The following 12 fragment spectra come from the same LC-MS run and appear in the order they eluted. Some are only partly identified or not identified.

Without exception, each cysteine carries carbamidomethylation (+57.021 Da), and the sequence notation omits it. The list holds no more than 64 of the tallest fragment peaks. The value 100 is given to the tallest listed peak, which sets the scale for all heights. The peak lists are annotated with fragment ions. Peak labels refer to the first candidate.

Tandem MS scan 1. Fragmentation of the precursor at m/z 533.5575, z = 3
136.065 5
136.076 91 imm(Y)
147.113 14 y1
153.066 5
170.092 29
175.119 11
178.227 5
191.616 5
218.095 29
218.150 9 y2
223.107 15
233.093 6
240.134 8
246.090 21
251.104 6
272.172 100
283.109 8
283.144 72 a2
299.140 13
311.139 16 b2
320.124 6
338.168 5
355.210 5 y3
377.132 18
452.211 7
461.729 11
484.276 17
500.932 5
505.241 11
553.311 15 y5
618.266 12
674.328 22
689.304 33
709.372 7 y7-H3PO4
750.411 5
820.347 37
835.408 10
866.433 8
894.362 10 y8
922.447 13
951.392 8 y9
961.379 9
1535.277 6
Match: FYYSSGSSS(ph)PTHAK
Estimated probability: 0.70
Next best: FYYSSGSS(ph)SPTHAK, 0.20; FYYSSGS(ph)SSPTHAK, 0.05
Protein: Claudin-11 (Cldn11, Q60771); Protein's organism: Mus musculus
Probably mixed in: NMMAACDPR (2+), giving 175.12 = y1, 246.09 = b2, 272.17 = y2, 377.13 = b3, 618.27 = y5, 689.30 = y6, 820.35 = y7

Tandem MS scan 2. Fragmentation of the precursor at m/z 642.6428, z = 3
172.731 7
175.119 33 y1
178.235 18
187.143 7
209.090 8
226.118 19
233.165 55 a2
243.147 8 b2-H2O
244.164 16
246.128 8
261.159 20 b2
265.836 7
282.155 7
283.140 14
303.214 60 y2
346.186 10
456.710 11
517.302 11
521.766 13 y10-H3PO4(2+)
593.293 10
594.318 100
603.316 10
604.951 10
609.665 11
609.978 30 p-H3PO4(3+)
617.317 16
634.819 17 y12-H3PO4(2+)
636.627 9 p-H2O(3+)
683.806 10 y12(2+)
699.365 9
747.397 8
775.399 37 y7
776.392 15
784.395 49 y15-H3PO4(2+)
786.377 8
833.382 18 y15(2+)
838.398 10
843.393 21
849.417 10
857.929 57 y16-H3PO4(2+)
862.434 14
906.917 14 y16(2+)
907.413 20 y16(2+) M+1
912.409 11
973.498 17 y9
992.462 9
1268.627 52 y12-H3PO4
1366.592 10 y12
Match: IFGNKPES(ph)PTSAAQDKR
Estimated probability: 0.98
Next best: none found
Elemental formula: C79H129N24O30P; Calculated mass: 1924.9044 Da; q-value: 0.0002; Protein: Nephrocystin-4 (Nphp4, P59240); Protein's organism: Mus musculus

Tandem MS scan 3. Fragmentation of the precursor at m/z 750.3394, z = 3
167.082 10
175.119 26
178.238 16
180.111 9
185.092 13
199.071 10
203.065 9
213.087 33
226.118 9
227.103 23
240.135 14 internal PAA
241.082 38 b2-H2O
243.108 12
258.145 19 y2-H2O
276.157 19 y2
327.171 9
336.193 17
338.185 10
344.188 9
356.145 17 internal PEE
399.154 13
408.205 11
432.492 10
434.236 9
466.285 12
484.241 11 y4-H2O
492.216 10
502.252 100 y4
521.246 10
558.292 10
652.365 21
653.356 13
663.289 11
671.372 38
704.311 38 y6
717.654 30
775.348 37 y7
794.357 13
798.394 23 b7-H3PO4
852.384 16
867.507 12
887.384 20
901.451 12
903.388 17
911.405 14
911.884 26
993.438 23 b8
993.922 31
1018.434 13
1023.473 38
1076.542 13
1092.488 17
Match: (ac)-SELNTKT(ph)PPAANQASDPEEK
Estimated probability: 0.55
Next best: (ac)-S(ph)ELNTKTPPAANQASDPEEK, 0.15; (ac)-SELNT(ph)KTPPAANQASDPEEK, 0.15
Protein: Purkinje cell protein 4-like protein 1 (Pcp4l1, Q6W8Q3); Protein's organism: Mus musculus

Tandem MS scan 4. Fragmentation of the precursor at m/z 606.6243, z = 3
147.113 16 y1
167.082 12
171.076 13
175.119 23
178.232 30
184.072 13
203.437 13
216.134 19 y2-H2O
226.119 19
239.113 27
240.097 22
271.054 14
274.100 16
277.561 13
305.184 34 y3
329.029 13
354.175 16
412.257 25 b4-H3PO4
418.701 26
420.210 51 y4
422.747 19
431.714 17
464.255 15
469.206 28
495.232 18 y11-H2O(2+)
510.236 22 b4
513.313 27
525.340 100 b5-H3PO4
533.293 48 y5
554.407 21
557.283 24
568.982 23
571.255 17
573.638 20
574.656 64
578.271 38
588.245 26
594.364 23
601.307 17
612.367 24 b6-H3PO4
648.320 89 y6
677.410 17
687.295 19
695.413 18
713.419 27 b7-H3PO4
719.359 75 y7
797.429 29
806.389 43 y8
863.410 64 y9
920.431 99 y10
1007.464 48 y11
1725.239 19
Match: S(ph)KTLLSTSGGSADIDASK
Estimated probability: 0.70
Next best: SKT(ph)LLSTSGGSADIDASK, 0.25
Protein: Volume-regulated anion channel subunit LRRC8B (Lrrc8b, Q5DU41); Protein's organism: Mus musculus

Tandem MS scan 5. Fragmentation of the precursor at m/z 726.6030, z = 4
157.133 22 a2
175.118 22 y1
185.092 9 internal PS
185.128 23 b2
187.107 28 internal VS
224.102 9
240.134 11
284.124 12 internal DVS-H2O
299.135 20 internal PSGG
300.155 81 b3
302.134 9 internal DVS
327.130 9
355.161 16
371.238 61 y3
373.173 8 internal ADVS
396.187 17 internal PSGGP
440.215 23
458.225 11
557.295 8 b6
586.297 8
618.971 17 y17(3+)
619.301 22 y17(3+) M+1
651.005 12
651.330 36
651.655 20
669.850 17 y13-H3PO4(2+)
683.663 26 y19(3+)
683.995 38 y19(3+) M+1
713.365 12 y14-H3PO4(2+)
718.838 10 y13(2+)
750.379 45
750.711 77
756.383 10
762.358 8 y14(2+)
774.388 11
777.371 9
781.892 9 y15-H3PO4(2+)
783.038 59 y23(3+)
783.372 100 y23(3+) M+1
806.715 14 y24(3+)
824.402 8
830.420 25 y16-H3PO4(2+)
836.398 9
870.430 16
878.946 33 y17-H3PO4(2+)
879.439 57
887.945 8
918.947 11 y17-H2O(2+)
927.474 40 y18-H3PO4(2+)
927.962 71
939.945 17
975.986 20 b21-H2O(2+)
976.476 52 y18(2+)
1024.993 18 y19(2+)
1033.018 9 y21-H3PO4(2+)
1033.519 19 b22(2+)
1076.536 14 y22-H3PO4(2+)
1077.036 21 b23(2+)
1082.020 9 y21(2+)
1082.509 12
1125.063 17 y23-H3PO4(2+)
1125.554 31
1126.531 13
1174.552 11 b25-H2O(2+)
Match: LADVSAPSGGPPPPHSPYSGPPSRGS(ph)PVR
Estimated probability: 0.45
Next best: LADVSAPSGGPPPPHSPYS(ph)GPPSRGSPVR, 0.40; LADVSAPSGGPPPPHSPYSGPPS(ph)RGSPVR, 0.10
Protein: SRC kinase signaling inhibitor 1 (Srcin1, Q9QWI6); Protein's organism: Mus musculus

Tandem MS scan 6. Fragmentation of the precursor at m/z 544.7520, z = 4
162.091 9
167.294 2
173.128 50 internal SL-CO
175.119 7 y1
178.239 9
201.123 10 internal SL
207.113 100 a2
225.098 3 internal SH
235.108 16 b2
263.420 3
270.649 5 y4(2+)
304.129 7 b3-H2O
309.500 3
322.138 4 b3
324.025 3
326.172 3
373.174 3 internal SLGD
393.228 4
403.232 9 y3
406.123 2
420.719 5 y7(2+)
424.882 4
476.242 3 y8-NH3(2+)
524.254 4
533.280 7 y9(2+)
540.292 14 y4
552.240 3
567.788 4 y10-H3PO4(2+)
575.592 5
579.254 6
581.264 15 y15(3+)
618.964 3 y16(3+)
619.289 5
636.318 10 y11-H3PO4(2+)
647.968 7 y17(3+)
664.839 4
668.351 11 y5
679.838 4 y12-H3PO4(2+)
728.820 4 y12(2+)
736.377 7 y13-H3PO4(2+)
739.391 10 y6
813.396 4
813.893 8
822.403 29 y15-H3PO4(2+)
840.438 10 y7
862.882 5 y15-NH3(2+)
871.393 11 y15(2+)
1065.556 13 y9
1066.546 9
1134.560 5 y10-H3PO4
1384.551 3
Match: SFSLGDLSHS(ph)PQTAQHVER
Estimated probability: 0.99
Next best: none found
Elemental formula: C89H139N28O34P; Calculated mass: 2174.9746 Da; Protein: Coiled-coil domain-containing protein 177 (Ccdc177, Q3UHB8); Protein's organism: Mus musculus

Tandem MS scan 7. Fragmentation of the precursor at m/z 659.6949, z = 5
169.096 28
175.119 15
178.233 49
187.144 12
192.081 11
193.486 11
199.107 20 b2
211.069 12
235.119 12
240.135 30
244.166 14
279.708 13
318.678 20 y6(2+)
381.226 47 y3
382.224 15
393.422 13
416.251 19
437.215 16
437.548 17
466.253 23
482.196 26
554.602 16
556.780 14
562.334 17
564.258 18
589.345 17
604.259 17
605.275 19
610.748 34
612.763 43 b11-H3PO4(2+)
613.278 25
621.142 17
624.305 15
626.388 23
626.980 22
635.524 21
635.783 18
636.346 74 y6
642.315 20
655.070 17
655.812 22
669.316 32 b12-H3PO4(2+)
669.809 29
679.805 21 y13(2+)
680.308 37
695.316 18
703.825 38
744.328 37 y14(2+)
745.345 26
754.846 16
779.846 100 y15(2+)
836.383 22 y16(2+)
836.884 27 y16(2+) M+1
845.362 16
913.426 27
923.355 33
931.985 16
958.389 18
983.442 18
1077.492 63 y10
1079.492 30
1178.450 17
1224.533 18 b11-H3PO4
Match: TPS(ph)ELHNDNFSLSTIAEGSHPNDDPSAPHK
Estimated probability: 0.40
Next best: T(ph)PSELHNDNFSLSTIAEGSHPNDDPSAPHK, 0.25; TPSELHNDNFS(ph)LSTIAEGSHPNDDPSAPHK, 0.20; none of these, 0.15
Protein: Isoform 2 of Chondroitin sulfate proteoglycan 5 (Cspg5, Q71M36-2); Protein's organism: Mus musculus

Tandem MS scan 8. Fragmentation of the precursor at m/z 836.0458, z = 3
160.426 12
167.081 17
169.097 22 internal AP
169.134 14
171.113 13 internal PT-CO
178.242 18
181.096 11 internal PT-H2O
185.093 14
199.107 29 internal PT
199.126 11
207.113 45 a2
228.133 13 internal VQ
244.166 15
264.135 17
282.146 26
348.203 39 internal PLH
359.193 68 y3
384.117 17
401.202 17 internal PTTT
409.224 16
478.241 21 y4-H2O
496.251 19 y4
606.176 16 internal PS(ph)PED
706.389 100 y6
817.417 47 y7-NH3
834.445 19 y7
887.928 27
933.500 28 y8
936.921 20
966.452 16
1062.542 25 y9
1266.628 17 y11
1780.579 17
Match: YAPTTTPS(ph)PEDGFEVQPLHPDK
Estimated probability: 0.50
Next best: YAPTTT(ph)PSPEDGFEVQPLHPDK, 0.25; YAPTT(ph)TPSPEDGFEVQPLHPDK, 0.05; YAPT(ph)TTPSPEDGFEVQPLHPDK, 0.05
Protein: Sodium- and chloride-dependent glycine transporter 1 (Slc6a9, P28571); Protein's organism: Mus musculus

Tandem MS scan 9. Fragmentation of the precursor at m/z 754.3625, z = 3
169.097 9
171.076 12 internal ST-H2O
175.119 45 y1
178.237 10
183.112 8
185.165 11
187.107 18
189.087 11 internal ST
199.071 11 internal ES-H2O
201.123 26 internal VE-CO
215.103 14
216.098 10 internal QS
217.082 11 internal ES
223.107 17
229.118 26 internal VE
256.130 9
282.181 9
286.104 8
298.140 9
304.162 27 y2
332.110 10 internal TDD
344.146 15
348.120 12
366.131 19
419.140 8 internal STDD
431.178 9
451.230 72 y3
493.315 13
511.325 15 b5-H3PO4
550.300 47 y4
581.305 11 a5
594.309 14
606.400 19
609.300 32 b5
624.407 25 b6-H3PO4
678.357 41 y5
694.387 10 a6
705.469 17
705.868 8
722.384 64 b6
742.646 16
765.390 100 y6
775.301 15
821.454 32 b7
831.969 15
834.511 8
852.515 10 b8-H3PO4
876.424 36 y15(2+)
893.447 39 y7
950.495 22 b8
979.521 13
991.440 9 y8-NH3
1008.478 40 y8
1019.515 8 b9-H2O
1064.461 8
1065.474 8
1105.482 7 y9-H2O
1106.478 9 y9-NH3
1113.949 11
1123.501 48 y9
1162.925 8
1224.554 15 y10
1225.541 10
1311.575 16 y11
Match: KTS(ph)LVIVESTDDQSQVFER
Estimated probability: 0.50
Next best: KT(ph)SLVIVESTDDQSQVFER, 0.45
Protein: Ankyrin-2 (Ank2, Q8C8R3); Protein's organism: Mus musculus

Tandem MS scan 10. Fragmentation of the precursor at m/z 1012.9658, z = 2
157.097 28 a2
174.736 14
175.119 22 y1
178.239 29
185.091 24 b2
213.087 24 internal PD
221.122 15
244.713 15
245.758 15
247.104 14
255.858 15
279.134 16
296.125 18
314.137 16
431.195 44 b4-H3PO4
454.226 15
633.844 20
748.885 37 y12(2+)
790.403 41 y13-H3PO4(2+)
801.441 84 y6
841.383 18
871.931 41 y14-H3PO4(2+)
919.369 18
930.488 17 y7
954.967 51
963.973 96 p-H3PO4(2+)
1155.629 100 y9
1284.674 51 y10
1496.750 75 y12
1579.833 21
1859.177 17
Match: SPYT(ph)PDEPKEPIWVMR
Estimated probability: 0.99
Next best: none found
Elemental formula: C89H134N21O29PS; Calculated mass: 2023.9115 Da; Protein: Amyloid-beta A4 precursor protein-binding family A member 1 (Apba1, B2RUJ5); Protein's organism: Mus musculus

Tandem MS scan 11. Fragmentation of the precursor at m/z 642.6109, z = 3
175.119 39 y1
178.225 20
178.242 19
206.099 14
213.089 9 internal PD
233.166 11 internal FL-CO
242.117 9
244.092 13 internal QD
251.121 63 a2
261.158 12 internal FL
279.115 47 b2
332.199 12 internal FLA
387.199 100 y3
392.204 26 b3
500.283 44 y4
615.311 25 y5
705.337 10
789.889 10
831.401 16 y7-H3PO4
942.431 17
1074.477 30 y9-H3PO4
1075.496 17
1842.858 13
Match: MFLAYQDQS(ph)FDIPDR
Estimated probability: 0.99
Next best: none found
Elemental formula: C83H121N20O29PS; Calculated mass: 1924.8067 Da

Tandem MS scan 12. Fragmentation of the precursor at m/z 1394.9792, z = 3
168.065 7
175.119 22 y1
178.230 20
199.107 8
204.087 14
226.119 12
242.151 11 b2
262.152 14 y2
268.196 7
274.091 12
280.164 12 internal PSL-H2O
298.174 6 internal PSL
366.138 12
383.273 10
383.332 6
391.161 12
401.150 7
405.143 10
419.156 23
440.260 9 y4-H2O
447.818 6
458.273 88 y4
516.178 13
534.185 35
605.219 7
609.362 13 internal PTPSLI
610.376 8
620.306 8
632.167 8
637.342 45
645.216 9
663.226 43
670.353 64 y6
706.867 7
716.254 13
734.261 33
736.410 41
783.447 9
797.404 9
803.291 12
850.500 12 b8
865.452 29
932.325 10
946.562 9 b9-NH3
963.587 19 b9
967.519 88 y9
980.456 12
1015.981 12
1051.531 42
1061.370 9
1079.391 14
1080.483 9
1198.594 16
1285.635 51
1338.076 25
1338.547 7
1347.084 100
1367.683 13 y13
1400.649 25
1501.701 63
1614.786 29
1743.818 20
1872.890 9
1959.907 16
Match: QILPTPSLIPT(ph)IQEEEDSDEDCPQGSQQPSLPDPVSR
Estimated probability: 0.40
Next best: QILPTPSLIPTIQEEEDSDEDCPQGS(ph)QQPSLPDPVSR, 0.30; QILPTPSLIPTIQEEEDS(ph)DEDCPQGSQQPSLPDPVSR, 0.20
Protein: Protein FAM13C (Fam13c, Q9DBR2); Protein's organism: Mus musculus

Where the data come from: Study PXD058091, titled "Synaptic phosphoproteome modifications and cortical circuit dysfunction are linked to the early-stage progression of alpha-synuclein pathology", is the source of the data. Sample organism: Mus musculus. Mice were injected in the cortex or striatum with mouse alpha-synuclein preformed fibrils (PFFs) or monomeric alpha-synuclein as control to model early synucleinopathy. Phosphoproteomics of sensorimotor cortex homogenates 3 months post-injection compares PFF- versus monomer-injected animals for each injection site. The sample: strain: C57; material: sensorimotor cortex homogenate; treatment: alpha-synuclein preformed fibrils; time: 3 months post-injection; extract: phosphopeptide enrichment (PolyMAC). Peptides were produced with trypsin as the protease. Instrument used: Orbitrap Fusion Lumos. Fragmentation used: HCD.